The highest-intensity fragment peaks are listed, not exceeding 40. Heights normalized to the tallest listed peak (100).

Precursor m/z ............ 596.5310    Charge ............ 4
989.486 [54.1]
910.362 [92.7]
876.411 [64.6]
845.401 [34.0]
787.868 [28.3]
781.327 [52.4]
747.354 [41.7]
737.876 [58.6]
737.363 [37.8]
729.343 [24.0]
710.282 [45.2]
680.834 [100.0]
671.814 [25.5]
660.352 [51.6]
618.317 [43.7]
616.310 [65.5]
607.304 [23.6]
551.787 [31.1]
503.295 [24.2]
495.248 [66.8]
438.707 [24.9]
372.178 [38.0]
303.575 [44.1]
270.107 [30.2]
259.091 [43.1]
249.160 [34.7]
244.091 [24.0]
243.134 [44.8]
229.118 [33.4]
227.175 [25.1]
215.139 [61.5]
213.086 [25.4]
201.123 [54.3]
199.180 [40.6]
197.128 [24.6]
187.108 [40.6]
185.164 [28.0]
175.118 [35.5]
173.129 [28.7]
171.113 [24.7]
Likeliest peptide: GWHDVDAEIEEILEEDRAEK, 99%
PTMs: none
Theoretical neutral mass: 2382.0975 Da
Precursor error: -1.1 ppm
Cleavages seen: 11 of 19
Protein's organism: Bos taurus
Neutral mass: 2382.095 Da
Order not fixed by the main ion series: G1-D6, R17-K20
Peaks accounted for:
503.295 y4
618.317 y5
747.354 y6
876.411 y7
438.707 y7^2
989.486 y8
495.248 y8^2
551.787 y9^2
616.310 y10^2
680.834 y11^2
737.363 y12^2
710.282 b6
781.327 b7
910.362 b8
729.343 y6-18
607.304 y10-18^2
199.180 int(IL-28)
215.139 int(EI-28)
227.175 int(IL)
243.134 int(EI)
259.091 int(EE)
372.178 int(EIE)

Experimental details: The material is from Bos taurus. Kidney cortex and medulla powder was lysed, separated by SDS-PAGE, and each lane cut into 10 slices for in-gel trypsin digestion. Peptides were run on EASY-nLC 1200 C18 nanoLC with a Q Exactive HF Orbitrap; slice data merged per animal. Experimental condition: strain: German Holstein; material: kidney cortex and medulla; medium: total mixed ration, 15% crude protein. Enzyme: trypsin. The instrument used was Q Exactive HF.